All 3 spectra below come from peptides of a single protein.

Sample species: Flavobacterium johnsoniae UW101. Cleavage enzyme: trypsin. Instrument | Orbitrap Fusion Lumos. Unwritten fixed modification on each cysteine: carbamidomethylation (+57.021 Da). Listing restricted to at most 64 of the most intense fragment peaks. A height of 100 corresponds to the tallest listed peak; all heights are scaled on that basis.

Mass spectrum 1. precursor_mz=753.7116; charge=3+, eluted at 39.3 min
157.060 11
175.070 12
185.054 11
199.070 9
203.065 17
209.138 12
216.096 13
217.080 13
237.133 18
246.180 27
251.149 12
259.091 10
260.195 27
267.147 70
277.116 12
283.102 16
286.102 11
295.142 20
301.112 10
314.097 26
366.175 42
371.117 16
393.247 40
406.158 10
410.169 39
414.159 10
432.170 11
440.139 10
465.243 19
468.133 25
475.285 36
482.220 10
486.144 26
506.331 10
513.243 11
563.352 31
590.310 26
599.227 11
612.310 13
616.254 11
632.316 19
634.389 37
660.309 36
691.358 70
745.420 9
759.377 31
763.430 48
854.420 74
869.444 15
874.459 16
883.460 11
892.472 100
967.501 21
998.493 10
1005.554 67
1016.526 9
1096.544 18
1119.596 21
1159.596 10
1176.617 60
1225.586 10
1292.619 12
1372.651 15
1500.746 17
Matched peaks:
* 854.420 = y7
* 691.358 = y6
* 267.147 = a2
* 366.175 = int DLH
* 410.169 = b3
* 660.309 = b5
* 475.285 = y4
* 759.377 = b6
* 260.195 = y2
* 590.310 = y5
* 967.501 = y8
* 295.142 = b2
* 465.243 = int DLHV
* 632.316 = a5
* 1096.544 = y9
* 1500.746 = y12
* 1372.651 = y11
* 1292.619 = b10
* 513.243 = int FDLH
* 432.170 = int TDSQ
* 406.158 = int FEE
* 1225.586 = y10
* 1016.526 = b8-H2O
Top candidate: FFDLHVKFEELYTDSQLK
Est. probability: 99%

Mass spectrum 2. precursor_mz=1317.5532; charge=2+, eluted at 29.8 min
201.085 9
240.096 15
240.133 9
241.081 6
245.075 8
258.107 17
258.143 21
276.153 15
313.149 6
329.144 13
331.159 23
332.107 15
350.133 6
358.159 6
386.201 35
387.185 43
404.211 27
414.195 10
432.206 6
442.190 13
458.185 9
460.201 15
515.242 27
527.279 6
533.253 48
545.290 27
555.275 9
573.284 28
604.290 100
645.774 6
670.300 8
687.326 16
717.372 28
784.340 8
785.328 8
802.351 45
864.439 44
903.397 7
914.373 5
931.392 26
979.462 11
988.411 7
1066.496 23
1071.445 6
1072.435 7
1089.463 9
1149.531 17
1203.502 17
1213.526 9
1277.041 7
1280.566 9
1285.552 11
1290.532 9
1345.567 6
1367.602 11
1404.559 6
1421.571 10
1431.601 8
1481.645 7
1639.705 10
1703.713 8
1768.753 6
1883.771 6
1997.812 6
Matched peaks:
* 604.290 = y5
* 533.253 = y4
* 802.351 = b7
* 864.439 = y7
* 387.185 = y3-NH3
* 386.201 = y3-H2O
* 717.372 = y6
* 573.284 = b5
* 404.211 = y3
* 515.242 = y4-H2O
* 545.290 = a5
* 931.392 = b8
* 1066.496 = y9
* 331.159 = b3
* 258.143 = y2-H2O
* 258.107 = int EQ
* 1149.531 = y10-CH4SO
* 1203.502 = b11
* 687.326 = b6
* 460.201 = b4
* 240.096 = int EQ-H2O
* 332.107 = int SDE
* 276.153 = y2
* 329.144 = int AEQ
* 442.190 = b4-H2O
* 1367.602 = y12-CH4SO
* 979.462 = y8
* 1285.552 = precursor-CH4SO++
* 1639.705 = y15-CH4SO
* 1421.571 = b13
* 1213.526 = y10
* 555.275 = b5-H2O
* 1290.532 = b12
* 1280.566 = y11-CH4SO
* 1089.463 = b10
* 201.085 = int AE
* 458.185 = int AEQE
* 1431.601 = y12
* 1703.713 = y15
* 245.075 = int DE
* 785.328 = b7-NH3
* 670.300 = b6-NH3
* 784.340 = b7-H2O
* 903.397 = a8
* 988.411 = b9
* 1481.645 = y13-CH4SO
* 1072.435 = b10-NH3
* 1883.771 = y17-CH4SO
* 313.149 = b3-H2O
* 1071.445 = b10-H2O
* 1997.812 = y18-CH4SO
* 358.159 = int DEI
* 432.206 = a4
* 350.133 = int SDF
* 1404.559 = b13-NH3
* 645.774 = b12++
* 1768.753 = y16-CH4SO
* 914.373 = b8-NH3
Top candidate: KSDEINDEGTNSMM[+15.9949]SDFIAEQEK
Est. probability: 98%

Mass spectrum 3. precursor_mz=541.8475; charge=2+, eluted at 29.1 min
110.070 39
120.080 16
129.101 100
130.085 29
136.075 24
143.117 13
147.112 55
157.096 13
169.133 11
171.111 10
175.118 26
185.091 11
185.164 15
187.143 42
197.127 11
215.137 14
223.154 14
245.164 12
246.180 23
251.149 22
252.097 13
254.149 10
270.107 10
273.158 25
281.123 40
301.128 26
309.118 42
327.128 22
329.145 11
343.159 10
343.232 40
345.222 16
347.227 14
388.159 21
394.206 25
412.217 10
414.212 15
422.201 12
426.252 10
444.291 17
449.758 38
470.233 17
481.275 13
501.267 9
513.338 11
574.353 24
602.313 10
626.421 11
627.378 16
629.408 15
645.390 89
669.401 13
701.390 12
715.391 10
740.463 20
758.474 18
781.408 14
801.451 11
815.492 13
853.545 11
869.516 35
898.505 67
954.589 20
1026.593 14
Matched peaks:
* 129.101 = y1-H2O
* 147.112 = y1
* 343.232 = y3
* 130.085 = y1-NH3
* 246.180 = y2
* 740.463 = b7
* 954.589 = y9
* 627.378 = b6
* 626.421 = y6
* 853.545 = y8
* 513.338 = y5
Top candidate: KTNILGLPVK
Est. probability: 99%

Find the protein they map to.
Ferritin, Dps family protein (Fjoh_4766, A5FAK1).

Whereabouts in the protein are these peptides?
KTNILGLPVK (2-11), FFDLHVKFEELYTDSQLK (46-63), KSDEINDEGTNSMMSDFIAEQEK (124-146).

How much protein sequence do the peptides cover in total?
51 of 159 residues, which is 32%.